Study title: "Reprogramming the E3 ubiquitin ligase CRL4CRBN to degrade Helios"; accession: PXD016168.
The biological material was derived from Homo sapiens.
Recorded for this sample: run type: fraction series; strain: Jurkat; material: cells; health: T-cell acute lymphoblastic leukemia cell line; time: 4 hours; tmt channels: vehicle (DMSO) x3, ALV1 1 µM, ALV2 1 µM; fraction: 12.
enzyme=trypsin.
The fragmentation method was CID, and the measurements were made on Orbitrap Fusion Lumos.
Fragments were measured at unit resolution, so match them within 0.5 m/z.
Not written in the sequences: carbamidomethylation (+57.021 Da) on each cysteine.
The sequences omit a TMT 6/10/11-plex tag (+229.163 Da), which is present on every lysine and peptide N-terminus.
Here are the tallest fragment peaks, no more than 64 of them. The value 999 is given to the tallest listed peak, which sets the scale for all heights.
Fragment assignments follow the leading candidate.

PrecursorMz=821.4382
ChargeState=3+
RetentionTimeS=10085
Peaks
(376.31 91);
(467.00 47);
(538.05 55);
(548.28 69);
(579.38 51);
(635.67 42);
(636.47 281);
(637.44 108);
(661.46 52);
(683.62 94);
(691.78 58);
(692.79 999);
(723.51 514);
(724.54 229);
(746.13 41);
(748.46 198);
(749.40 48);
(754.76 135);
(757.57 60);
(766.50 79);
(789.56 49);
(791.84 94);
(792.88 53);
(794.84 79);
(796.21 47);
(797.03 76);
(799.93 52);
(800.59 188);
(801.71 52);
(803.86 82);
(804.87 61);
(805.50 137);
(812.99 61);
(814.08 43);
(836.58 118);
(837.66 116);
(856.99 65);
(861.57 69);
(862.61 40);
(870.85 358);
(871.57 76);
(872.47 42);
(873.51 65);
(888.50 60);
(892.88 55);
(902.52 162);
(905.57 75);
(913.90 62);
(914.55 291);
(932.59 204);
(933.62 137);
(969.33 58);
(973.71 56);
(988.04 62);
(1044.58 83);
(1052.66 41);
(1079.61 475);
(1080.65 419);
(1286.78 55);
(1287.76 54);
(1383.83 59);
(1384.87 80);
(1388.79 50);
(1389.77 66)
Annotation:
- 376.31: y1
- 636.47: y3
- 723.51: y4
- 836.58: y5
- 973.71: y6
- 538.05: y7 2+
- 1286.78: y9
- 1383.83: y10
- 692.79: y10 2+
- 748.46: b5
- 932.59: b7
- 1079.61: b8
- 1388.79: b11
- 870.85: b14 2+
- 683.62: y10-H2O 2+
- 724.54: y4 13C
- 749.40: b5 13C
- 933.62: b7 13C
- 1287.76: y9 13C
Candidate: QAMGMLAFPPDTHISPYK (prob. 99%)
Modified residues: only the fixed ones; Chemical formula: C107[13C]8H178N24[15N]2O29S2; Monoisotopic mass: 2461.2904 Da; Mass error: +1.0 ppm; Explained intensity: 52%; Bond coverage: 10 of 17; From protein: E3 ubiquitin-protein transferase MAEA (MAEA, Q7L5Y9); Position in protein: 238-255; Taxon: Homo sapiens